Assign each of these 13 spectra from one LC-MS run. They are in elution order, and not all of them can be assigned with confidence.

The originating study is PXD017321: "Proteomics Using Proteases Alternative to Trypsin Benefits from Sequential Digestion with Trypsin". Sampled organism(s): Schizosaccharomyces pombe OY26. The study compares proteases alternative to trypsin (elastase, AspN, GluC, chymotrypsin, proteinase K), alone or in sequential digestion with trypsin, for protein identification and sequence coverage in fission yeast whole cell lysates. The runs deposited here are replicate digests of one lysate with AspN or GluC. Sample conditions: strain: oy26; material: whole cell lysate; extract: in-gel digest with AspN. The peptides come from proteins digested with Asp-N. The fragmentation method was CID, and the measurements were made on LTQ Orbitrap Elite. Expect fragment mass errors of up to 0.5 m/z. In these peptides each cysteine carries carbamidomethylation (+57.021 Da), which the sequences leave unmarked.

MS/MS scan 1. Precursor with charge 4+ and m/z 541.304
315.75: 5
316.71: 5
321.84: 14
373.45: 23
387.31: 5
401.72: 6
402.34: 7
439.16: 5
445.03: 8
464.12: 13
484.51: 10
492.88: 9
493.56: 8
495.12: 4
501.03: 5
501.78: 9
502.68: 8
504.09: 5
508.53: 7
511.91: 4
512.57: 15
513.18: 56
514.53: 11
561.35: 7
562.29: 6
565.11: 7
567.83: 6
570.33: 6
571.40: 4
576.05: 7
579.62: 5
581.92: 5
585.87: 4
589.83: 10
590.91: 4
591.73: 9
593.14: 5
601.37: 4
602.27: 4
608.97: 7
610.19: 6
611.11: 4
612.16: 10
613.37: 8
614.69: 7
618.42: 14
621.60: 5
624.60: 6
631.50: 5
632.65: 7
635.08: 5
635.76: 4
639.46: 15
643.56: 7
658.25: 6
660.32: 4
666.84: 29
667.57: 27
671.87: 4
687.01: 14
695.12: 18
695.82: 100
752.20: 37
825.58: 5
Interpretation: DRLKFLGPNHPRVNRETL
Confidence: very high, 99%
Runners-up: none
Bonds covered: 6 of 17
Protein: Homoaconitase, mitochondrial (lys2, Q9UT74)
Residues: 299-316
Matched peaks:
695.82 y12(2+)
513.18 b4
752.20 y13(2+)
666.84 y11(2+)
512.57 b9-H2O(2+)
618.42 y10(2+)
464.12 y12(3+) or b8(2+)
589.83 b10(2+)
492.88 y8(2+)
501.78 y13(3+)
660.32 b5

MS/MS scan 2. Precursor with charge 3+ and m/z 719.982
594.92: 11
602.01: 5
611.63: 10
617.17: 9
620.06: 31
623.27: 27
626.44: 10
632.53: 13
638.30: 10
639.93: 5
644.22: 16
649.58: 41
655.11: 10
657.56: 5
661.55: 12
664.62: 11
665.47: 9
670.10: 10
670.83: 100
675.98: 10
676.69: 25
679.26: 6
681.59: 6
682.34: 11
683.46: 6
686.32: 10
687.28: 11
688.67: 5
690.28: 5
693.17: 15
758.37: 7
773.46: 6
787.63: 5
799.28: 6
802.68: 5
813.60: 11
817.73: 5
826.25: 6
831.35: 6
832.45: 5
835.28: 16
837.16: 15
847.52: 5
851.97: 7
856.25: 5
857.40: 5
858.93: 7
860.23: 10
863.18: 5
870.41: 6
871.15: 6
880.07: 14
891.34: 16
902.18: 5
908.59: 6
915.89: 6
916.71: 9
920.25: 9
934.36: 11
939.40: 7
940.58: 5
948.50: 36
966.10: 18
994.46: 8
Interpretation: DIFNGRKYEDM(+15.99)SPSTHNM
Confidence: high, 90%
Runners-up: none
Bonds covered: 5 of 17
Matched peaks:
620.06 b10(2+)
686.32 y6
920.25 y8
994.46 b8
831.35 b7
773.46 y7

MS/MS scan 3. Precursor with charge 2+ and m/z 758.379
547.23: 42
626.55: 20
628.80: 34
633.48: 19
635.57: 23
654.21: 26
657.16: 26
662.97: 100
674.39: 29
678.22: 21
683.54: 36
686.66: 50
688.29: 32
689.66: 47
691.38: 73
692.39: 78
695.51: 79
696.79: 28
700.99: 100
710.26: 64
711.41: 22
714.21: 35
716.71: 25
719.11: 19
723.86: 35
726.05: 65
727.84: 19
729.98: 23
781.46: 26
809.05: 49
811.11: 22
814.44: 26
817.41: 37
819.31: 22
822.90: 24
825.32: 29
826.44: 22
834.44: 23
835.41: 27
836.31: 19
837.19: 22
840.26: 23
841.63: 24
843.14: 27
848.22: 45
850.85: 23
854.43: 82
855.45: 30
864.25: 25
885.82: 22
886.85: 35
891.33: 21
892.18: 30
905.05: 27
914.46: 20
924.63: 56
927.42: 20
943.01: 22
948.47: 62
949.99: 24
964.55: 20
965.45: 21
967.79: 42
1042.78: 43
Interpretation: DKYNAVYKSLSMP
Confidence: high, 90%
Runners-up: none
Bonds covered: 3 of 12
Protein: Glutathione-independent glyoxalase DJ-1 (hsp3106, Q10356)
Residues: 179-191
Matched peaks:
700.99 y12(2+) or b12(2+)
854.43 b7
691.38 b6
924.63 y8
855.45 b7+i
825.32 y7
674.39 b6-NH3
965.45 b8-NH3
964.55 b8-H2O

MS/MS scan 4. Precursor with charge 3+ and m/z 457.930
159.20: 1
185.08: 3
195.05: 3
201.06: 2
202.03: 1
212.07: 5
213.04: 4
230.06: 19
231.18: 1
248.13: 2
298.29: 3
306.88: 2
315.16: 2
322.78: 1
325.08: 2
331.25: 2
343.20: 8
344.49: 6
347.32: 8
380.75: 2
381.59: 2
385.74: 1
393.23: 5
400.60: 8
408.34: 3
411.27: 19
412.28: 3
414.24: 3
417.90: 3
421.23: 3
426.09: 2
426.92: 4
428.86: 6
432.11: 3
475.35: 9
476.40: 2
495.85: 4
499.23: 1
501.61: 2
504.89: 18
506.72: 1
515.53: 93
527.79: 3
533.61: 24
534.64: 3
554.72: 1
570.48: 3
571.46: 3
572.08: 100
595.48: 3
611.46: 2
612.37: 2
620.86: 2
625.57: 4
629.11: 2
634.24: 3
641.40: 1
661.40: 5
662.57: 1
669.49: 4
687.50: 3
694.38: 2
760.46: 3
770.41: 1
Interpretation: DNLIRVWQVTK
Confidence: very high, 99%
Runners-up: none
Bonds covered: 7 of 10
Protein: Small ribosomal subunit protein RACK1 (cpc2, Q10281)
Residues: 304-314
Matched peaks:
572.08 y9(2+)
515.53 y8(2+)
230.06 b2
475.35 y4
343.20 b3
212.07 b2-H2O
661.40 y5
760.46 y6
248.13 y2
629.11 y10(2+)
476.40 y4+i
331.25 y5(2+)
380.75 y6(2+)
315.16 a3
662.57 y5+i

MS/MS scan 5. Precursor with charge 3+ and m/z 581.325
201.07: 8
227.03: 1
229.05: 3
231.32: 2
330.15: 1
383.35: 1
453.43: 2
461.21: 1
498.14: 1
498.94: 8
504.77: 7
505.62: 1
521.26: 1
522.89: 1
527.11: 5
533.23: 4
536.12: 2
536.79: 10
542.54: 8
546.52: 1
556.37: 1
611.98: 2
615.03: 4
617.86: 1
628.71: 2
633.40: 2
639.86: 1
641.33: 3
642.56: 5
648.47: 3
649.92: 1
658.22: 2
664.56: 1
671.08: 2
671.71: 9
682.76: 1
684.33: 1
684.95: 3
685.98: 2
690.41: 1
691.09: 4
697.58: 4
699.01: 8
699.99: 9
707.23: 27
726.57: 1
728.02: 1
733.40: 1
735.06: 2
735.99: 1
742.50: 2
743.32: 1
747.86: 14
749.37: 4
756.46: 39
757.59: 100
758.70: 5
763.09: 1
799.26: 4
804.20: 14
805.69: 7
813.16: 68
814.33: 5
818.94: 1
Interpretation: DLTALVHERHPELLV
Confidence: very high, 99%
Runners-up: none
Bonds covered: 6 of 14
Protein: Adenosylhomocysteinase (pi047, O13639)
Residues: 135-149
Matched peaks:
757.59 y13(2+)
813.16 b14(2+)
756.46 b13(2+)
707.23 y12(2+) or y6
747.86 b13-NH3(2+) or b13-H2O(2+)
804.20 b14-H2O(2+)
671.71 y11(2+)
699.99 b12(2+)
201.07 a2
615.03 y10(2+)
229.05 b2

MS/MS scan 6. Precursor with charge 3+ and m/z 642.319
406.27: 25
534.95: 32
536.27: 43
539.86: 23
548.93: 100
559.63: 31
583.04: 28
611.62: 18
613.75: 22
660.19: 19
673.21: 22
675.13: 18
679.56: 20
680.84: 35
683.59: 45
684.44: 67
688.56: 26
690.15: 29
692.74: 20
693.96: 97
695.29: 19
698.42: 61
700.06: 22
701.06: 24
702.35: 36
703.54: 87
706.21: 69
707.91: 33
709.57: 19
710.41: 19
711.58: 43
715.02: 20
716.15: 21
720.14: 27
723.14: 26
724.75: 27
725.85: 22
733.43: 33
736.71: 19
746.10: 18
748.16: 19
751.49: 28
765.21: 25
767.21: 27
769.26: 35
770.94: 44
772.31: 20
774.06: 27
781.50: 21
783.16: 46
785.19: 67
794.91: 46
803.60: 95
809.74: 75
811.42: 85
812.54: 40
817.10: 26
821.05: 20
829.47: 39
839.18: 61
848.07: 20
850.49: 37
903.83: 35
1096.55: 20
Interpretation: DDAPAAGEAKAVPEELLQT
Confidence: high, 90%
Runners-up: none
Bonds covered: 5 of 18
Protein: Plasma membrane ATPase 1 (pma1, P09627)
Residues: 62-80
Matched peaks:
548.93 b12(2+)
783.16 b16(2+)
829.47 y7
903.83 b18(2+)
774.06 b16-H2O(2+)
539.86 b12-H2O(2+)
848.07 y17(2+)
692.74 y13(2+)
1096.55 b12

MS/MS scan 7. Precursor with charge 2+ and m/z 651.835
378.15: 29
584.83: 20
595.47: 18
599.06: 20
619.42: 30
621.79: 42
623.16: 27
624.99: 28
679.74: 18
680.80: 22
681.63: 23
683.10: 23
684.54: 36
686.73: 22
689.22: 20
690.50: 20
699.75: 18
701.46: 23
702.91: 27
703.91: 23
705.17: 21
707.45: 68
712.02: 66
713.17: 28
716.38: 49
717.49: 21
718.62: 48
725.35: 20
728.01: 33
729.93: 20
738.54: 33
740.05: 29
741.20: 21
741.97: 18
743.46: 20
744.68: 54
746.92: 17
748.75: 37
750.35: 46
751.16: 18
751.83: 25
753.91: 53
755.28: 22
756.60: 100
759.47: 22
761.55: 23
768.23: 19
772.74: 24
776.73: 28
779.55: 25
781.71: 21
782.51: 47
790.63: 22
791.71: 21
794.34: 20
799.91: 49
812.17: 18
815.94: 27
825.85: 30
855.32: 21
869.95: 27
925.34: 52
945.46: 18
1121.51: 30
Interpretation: DIEYYKIPVY
Confidence: high, 90%
Runners-up: none
Bonds covered: 5 of 9
Protein: Septin homolog spn3 (spn3, P48008)
Residues: 181-190
Matched peaks:
925.34 b7
782.51 y6
1121.51 b9
619.42 y5
378.15 y3
794.34 b6-H2O
945.46 y7

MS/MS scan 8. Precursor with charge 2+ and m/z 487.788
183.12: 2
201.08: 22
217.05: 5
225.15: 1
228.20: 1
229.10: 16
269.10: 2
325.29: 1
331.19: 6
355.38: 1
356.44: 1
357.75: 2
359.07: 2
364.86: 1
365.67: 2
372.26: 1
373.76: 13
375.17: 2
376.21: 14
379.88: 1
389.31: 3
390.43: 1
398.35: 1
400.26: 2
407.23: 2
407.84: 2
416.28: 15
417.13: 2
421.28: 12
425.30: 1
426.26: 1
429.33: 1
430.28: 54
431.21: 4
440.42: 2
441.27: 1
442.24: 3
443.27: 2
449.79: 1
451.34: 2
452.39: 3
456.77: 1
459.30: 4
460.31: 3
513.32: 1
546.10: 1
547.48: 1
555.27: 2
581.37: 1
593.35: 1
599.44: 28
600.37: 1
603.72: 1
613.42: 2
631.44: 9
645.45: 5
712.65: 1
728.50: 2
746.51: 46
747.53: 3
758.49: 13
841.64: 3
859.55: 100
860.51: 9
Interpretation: DLFIRITP
Confidence: moderate, 75%
Runners-up: LDFIRITP (very low, 25%)
Two adjacent residues could be the other way round.
Matched peaks for the leading candidate:
859.55 y7
430.28 y7(2+) or b7(2+)
746.51 y6
599.44 y5
201.08 a2
229.10 b2
376.21 b3
758.49 b6
373.76 y6(2+)
421.28 y7-H2O(2+) or b7-H2O(2+)
860.51 y7+i
645.45 b5
217.05 y2
747.53 y6+i
728.50 y6-H2O
600.37 y5+i

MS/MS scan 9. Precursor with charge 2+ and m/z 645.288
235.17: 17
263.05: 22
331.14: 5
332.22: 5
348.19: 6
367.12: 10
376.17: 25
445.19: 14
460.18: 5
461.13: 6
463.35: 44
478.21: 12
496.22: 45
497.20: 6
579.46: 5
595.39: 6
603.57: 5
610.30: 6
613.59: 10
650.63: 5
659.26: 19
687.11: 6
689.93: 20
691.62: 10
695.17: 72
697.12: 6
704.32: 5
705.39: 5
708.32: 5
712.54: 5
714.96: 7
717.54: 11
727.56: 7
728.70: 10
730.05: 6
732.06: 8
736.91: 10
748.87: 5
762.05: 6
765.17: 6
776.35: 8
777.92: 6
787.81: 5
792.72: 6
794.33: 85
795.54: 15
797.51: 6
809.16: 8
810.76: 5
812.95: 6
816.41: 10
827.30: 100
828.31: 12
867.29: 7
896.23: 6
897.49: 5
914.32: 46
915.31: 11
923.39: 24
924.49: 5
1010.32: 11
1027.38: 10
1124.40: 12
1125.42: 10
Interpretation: DFISPAYESNF
Confidence: very high, 99%
Runners-up: none
Bonds covered: 8 of 10
Protein: Probable coatomer subunit gamma (sec21, P87140)
Residues: 793-803
Matched peaks:
827.30 y7
794.33 b7
914.32 y8
496.22 y4
463.35 b4
376.17 b3
923.39 b8
263.05 b2
659.26 y5
235.17 a2
445.19 b4-H2O
828.31 y7+i
1124.40 b10
478.21 y4-H2O
1010.32 b9
915.31 y8+i
367.12 y3
1125.42 b10+i
1027.38 y9
776.35 b7-H2O
497.20 y4+i
348.19 a3
924.49 b8+i

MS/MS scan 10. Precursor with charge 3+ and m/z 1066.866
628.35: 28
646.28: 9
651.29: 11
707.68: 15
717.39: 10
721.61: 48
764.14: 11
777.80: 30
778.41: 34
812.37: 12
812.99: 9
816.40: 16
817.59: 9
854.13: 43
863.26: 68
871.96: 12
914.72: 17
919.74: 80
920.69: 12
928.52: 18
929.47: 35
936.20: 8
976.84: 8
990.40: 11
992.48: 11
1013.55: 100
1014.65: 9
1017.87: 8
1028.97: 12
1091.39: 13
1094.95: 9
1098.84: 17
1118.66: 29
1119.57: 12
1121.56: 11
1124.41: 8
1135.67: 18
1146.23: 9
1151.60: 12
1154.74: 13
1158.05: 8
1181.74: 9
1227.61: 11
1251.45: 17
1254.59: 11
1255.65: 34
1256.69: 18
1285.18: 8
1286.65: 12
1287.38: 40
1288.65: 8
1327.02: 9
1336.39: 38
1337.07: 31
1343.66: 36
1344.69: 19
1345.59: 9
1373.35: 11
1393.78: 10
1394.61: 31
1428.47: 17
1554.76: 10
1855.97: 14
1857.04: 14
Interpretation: (+42.01)-SVIEIRSYQHWISTIPKSGYLAVDCYA
Confidence: high, 90%
Runners-up: none
Bonds covered: 10 of 26
Protein: Thioredoxin-like protein 1 (txl1, Q9USR1)
Residues: 2-28
Matched peaks:
919.74 b15-H2O(2+)
863.26 b14-H2O(2+)
721.61 b11(2+)
1336.39 b23(2+)
1343.66 y12
1255.65 b10
1118.66 b9 or y10
628.35 b10(2+)
1344.69 y12+i
1256.69 b10+i
928.52 b15(2+)
1251.45 b21(2+)
1857.04 b15+i
1855.97 b15
871.96 b14(2+)
1286.65 b22(2+)
990.40 b8
1393.78 b24(2+)
1554.76 b12

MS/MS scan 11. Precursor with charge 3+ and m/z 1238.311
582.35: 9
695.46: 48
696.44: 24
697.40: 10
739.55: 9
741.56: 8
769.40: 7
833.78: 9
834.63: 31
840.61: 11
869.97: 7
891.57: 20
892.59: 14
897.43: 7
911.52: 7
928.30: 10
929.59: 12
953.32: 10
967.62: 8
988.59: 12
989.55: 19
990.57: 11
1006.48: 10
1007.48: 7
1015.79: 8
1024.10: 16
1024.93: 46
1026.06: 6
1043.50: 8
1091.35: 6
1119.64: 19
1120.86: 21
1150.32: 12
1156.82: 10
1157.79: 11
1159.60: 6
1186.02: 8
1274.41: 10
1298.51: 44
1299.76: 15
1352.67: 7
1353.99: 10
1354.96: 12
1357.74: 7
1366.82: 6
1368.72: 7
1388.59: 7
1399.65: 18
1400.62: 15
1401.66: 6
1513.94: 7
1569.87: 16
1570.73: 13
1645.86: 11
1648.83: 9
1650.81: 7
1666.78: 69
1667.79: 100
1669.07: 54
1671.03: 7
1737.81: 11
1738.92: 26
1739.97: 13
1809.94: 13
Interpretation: DLPVPGSKIVIPANNYLLAAPGLTATEEEYFTHAT
Confidence: high, 90%
Runners-up: none
Bonds covered: 9 of 34
Protein: Lanosterol 14-alpha demethylase erg11 (erg11, Q09736)
Residues: 363-397
Matched peaks:
1666.78 y15
1298.51 y11
1119.64 b11
989.55 b10-NH3
1399.65 y12
1024.10 b20(2+)
1400.62 y12+i
988.59 b19(2+) or b10-H2O
1157.79 b23(2+)
1737.81 y16
990.57 b10-NH3+i
953.32 b18(2+)
1156.82 y21(2+)
1006.48 b10
1353.99 y25(2+)
1648.83 y15-H2O
739.55 y6
1007.48 b10+i

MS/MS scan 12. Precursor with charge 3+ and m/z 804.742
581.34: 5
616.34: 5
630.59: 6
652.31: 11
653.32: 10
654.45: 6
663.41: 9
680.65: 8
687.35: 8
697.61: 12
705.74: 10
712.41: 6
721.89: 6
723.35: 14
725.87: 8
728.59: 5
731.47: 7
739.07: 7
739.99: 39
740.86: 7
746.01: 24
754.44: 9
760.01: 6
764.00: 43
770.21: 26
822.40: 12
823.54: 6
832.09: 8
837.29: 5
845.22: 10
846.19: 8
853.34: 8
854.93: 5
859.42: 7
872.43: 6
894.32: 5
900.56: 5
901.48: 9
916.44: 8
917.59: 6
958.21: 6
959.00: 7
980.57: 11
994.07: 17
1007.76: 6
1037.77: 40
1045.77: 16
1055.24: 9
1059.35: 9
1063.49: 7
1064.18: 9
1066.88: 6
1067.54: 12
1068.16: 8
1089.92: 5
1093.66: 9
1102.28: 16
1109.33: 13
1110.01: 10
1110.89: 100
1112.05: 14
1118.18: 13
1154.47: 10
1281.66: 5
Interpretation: DGNPSTM(+15.99)NFLTSPVIVAAKIFSS
Confidence: high, 90%
Runners-up: none
Bonds covered: 7 of 22
Protein: Aconitase-ribosomal protein bL21m fusion protein (aco2, Q9P7D4)
Residues: 491-513
Matched peaks:
1110.89 b21(2+)
723.35 y7
822.40 y8
652.31 y6
980.57 b19(2+)
845.22 b16(2+)
916.44 b18(2+)
1063.49 y20(2+)
823.54 y8+i
581.34 y5

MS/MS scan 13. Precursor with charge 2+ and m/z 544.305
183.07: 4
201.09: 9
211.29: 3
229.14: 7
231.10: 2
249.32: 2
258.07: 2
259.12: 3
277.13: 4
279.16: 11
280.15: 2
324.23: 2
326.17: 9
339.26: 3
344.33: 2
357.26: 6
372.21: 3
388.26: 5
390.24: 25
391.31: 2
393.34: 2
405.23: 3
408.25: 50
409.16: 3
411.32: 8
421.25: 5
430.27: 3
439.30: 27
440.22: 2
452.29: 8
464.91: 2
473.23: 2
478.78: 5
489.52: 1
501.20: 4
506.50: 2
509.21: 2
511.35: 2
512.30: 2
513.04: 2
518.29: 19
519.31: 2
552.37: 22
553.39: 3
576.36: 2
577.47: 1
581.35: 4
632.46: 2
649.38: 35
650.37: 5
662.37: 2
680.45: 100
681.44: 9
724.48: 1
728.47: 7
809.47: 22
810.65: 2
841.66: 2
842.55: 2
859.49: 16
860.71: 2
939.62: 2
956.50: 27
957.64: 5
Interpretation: DLPILQEFL
Confidence: very high, 99%
Runners-up: none
Bonds covered: 7 of 8
Protein: Putative glutamine-dependent NAD(+) synthetase (SPCC553.02, O74940)
Residues: 561-569
Matched peaks:
680.45 b6
408.25 y3
649.38 y5
956.50 b8
439.30 b4
390.24 y3-H2O
809.47 b7
552.37 b5
518.29 y4-H2O
859.49 y7
279.16 y2
681.44 b6+i
201.09 a2
326.17 b3
411.32 a4
229.14 b2
421.25 b4-H2O
650.37 y5+i
957.64 b8+i
409.16 y3+i
553.39 b5+i
662.37 b6-H2O
391.31 y3-H2O+i
440.22 b4+i
810.65 b7+i